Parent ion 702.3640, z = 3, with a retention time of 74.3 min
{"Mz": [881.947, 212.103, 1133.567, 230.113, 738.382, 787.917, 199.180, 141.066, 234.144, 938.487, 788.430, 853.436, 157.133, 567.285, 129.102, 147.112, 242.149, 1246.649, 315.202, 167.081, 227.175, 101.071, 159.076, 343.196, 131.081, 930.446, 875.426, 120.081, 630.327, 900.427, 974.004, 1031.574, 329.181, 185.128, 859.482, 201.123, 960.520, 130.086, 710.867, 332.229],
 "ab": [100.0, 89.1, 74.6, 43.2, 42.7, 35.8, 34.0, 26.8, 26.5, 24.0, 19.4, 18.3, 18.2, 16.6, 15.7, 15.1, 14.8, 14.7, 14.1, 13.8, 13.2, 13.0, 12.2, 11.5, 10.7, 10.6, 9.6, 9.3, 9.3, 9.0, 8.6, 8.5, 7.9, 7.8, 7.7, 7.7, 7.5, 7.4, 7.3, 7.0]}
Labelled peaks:
y1 +K	147.112
y2 +S	234.144
y10	1133.567
y10++	567.285
y11 +L	1246.649
y13++ +TQ	738.382
y14++ +V	787.917
y15++ +M	853.436
y16++ +G	881.947
y17++ +L	938.487
y18++ +A	974.004
b2 +GT	159.076
b3 +A	230.113
b4 +L	343.196
b7 +GMV	630.327
y1-H2O	129.102
y1-NH3	130.086
b2-H2O	141.066
b3-H2O	212.103
a2	131.081
a4	315.202
AL-CO internal	157.133
AL internal	185.128
VT internal	201.123
QL internal	242.149
VTQ internal	329.181
imm Q	101.071
Proposed peptide: GTALGMVTQLPEKDETSISK
Match probability: 99%
Not ruled out: none in contention
Modifications: none; Mass error: -1.0 ppm; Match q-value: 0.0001; Protein match: AAA+ ATPase domain-containing protein (AXG93_4201s1410, A0A176WAZ9); Location: 729-748; Species: Marchantia polymorpha; Measured neutral mass: 2104.070 Da; Residues the ladder does not order: G1-T2, T8-Q9, P11-I18

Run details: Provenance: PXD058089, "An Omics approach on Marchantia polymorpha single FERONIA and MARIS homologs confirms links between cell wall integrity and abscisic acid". Sample source (organism): Marchantia polymorpha. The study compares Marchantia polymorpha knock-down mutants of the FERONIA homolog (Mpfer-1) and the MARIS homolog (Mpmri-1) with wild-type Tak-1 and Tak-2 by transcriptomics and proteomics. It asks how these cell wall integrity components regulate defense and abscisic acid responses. Proteins were cut into peptides with trypsin. Run on Q Exactive Plus, fragmented with HCD.